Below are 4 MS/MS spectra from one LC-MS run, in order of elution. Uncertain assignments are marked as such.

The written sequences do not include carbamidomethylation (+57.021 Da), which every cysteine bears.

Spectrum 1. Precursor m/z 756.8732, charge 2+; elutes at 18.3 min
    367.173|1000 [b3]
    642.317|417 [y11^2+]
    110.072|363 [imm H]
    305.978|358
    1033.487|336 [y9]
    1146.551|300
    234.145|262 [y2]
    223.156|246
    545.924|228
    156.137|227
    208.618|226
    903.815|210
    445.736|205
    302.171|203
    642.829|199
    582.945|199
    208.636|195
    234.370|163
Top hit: TQHIGNQEENKSK [fairly high]
PTMs: none; Organism: Homo sapiens

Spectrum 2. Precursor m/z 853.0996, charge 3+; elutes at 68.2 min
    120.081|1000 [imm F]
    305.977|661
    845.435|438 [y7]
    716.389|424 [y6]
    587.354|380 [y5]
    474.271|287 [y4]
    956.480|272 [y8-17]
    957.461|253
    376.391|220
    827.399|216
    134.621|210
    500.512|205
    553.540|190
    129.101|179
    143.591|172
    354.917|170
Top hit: KFVYLLDQSDLDFQEELEVAR [low]

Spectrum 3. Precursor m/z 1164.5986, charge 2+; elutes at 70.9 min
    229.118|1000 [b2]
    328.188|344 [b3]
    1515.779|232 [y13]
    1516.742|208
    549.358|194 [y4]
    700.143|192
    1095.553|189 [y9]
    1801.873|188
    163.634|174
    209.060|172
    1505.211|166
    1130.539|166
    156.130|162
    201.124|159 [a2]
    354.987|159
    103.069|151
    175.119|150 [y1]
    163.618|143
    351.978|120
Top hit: DLVLSGDLGSLYAMTQDKVFR [fairly high]
PTMs: none; Organism: Homo sapiens

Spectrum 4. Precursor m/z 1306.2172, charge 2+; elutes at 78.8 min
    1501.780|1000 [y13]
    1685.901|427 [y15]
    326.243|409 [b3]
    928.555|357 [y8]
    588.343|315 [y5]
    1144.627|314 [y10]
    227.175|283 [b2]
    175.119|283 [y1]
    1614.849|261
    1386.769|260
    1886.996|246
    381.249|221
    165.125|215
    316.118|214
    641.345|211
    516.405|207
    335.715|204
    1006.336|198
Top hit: ILVLDEATAAIDLETDNLIQATIR [fairly high]
PTMs: none; Organism: Homo sapiens

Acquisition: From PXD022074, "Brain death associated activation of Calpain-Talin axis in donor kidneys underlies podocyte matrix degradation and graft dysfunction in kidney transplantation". Species: Homo sapiens. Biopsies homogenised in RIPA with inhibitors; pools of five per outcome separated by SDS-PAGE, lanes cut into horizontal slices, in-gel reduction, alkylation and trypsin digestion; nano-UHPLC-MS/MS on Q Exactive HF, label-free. The sample: run type: fraction series; material: kidney cortex biopsy, pooled; fraction: gel slice 05. The digest was prepared with trypsin. The mass spectrometer was Q Exactive HF.